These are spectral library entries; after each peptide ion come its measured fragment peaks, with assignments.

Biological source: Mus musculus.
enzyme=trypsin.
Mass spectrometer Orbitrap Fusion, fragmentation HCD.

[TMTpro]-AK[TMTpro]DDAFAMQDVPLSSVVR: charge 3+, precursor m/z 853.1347
(135.50 m/z, 5)
(149.00 m/z, 5)
(167.08 m/z, 5)
(173.49 m/z, 5)
(173.50 m/z, 100)
(175.12 m/z, 11) = y1
(198.49 m/z, 5)
(226.12 m/z, 5)
(230.17 m/z, 10)
(234.05 m/z, 17)
(270.14 m/z, 5)
(273.02 m/z, 6)
(288.09 m/z, 5)
(305.21 m/z, 6) = intact tag
(319.14 m/z, 10)
(342.13 m/z, 6)
(347.13 m/z, 49)
(376.21 m/z, 6)
(418.21 m/z, 6)
(419.23 m/z, 7)
(433.27 m/z, 7)
(446.20 m/z, 12)
(450.32 m/z, 6)
(451.32 m/z, 46)
(453.25 m/z, 6)
(476.25 m/z, 11)
(476.30 m/z, 7)
(476.33 m/z, 7)
(519.81 m/z, 17) = b4++
(525.78 m/z, 14)
(555.33 m/z, 9) = b5++
(561.23 m/z, 30)
(561.33 m/z, 6)
(564.41 m/z, 22)
(580.36 m/z, 29)
(628.86 m/z, 13) = b6++
(664.38 m/z, 24) = b7++
(676.75 m/z, 6)
(690.27 m/z, 9)
(693.44 m/z, 12)
(704.36 m/z, 6)
(708.40 m/z, 18)
(729.90 m/z, 10) = b8++
(757.46 m/z, 29) = y7
(780.48 m/z, 7)
(791.53 m/z, 10) = b2-NH3
(837.44 m/z, 13)
(843.13 m/z, 6)
(844.45 m/z, 6)
(846.82 m/z, 7)
(851.44 m/z, 20) = b10++
(856.53 m/z, 33) = y8
(909.52 m/z, 18)
(923.50 m/z, 6)
(951.49 m/z, 28)
(971.55 m/z, 8) = y9
(1016.65 m/z, 22)
(1050.56 m/z, 23)
(1099.61 m/z, 14) = y10
(1151.60 m/z, 10)
(1198.64 m/z, 18)
(1199.63 m/z, 12)
(1230.64 m/z, 8) = y11
(1519.79 m/z, 11) = y14
Conf.: confident

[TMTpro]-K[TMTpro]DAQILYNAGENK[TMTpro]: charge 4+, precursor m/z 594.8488
(102.06 m/z, 4) = E immonium
(110.07 m/z, 4)
(120.08 m/z, 3)
(136.08 m/z, 23) = Y immonium
(157.13 m/z, 6)
(159.08 m/z, 3) = internal-DA-CO
(173.50 m/z, 7)
(175.12 m/z, 2)
(185.13 m/z, 12)
(186.09 m/z, 5) = internal-NA
(187.07 m/z, 4) = internal-DA
(194.65 m/z, 4)
(226.08 m/z, 3)
(230.17 m/z, 6)
(230.66 m/z, 3)
(233.18 m/z, 2)
(274.69 m/z, 3)
(278.11 m/z, 7) = internal-YN
(305.22 m/z, 14) = intact tag
(388.29 m/z, 16)
(426.28 m/z, 3) = internal-AQIL
(426.78 m/z, 16) = b2++
(451.32 m/z, 29) = y1
(461.31 m/z, 4)
(461.80 m/z, 3)
(462.30 m/z, 14) = b3++
(470.81 m/z, 9)
(479.23 m/z, 6)
(512.33 m/z, 11)
(525.82 m/z, 16)
(526.32 m/z, 100) = b4++
(542.66 m/z, 10)
(548.34 m/z, 3) = y2-NH3
(548.37 m/z, 15)
(560.36 m/z, 3)
(565.36 m/z, 31) = y2
(568.37 m/z, 3)
(568.87 m/z, 16)
(582.37 m/z, 15)
(582.87 m/z, 97) = b5++
(605.36 m/z, 3)
(625.41 m/z, 6)
(638.91 m/z, 8)
(639.41 m/z, 67) = b6++
(673.40 m/z, 3)
(674.40 m/z, 5)
(694.41 m/z, 6) = y3
(706.94 m/z, 3)
(720.94 m/z, 14) = b7++
(733.42 m/z, 3) = y4-H2O
(751.43 m/z, 17) = y4
(777.96 m/z, 11) = b8++
(788.43 m/z, 4)
(789.43 m/z, 9)
(813.48 m/z, 4) = b9++
(822.47 m/z, 5) = y5
(841.99 m/z, 3) = b10++
(889.47 m/z, 6)
(890.48 m/z, 19)
(936.51 m/z, 3) = y6
(1002.56 m/z, 3)
(1003.56 m/z, 14)
(1009.61 m/z, 3)
(1074.60 m/z, 7)
Conf.: confident

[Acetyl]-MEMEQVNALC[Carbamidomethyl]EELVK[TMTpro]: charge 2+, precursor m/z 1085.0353
(101.07 m/z, 5) = Q immonium
(104.05 m/z, 6) = M immonium
(136.08 m/z, 10)
(136.27 m/z, 6)
(138.06 m/z, 12)
(172.74 m/z, 7)
(173.49 m/z, 17)
(173.50 m/z, 100)
(174.06 m/z, 19) = b1
(198.33 m/z, 7)
(212.10 m/z, 9)
(225.42 m/z, 7)
(228.12 m/z, 8)
(230.17 m/z, 11)
(238.04 m/z, 7)
(243.08 m/z, 9) = internal-EM-H2O
(261.09 m/z, 17) = internal-EM
(290.08 m/z, 9) = internal-C[Carbamidomethyl]E
(303.10 m/z, 60) = b2
(305.22 m/z, 16) = intact tag
(326.75 m/z, 8)
(372.12 m/z, 13) = internal-EME-H2O
(389.15 m/z, 12) = internal-MEQ
(390.13 m/z, 13) = internal-EME
(434.14 m/z, 20) = b3
(451.32 m/z, 80) = y1
(476.75 m/z, 10)
(491.40 m/z, 9)
(548.37 m/z, 9)
(550.39 m/z, 28) = y2
(563.19 m/z, 32) = b4
(625.69 m/z, 8)
(663.48 m/z, 14) = y3
(921.56 m/z, 15) = y5
(952.80 m/z, 10)
(975.39 m/z, 17) = b8
(1082.60 m/z, 12)
(1143.71 m/z, 12)
(1194.68 m/z, 12) = y7
(1379.75 m/z, 17) = y9
(1702.96 m/z, 10)
Conf.: confident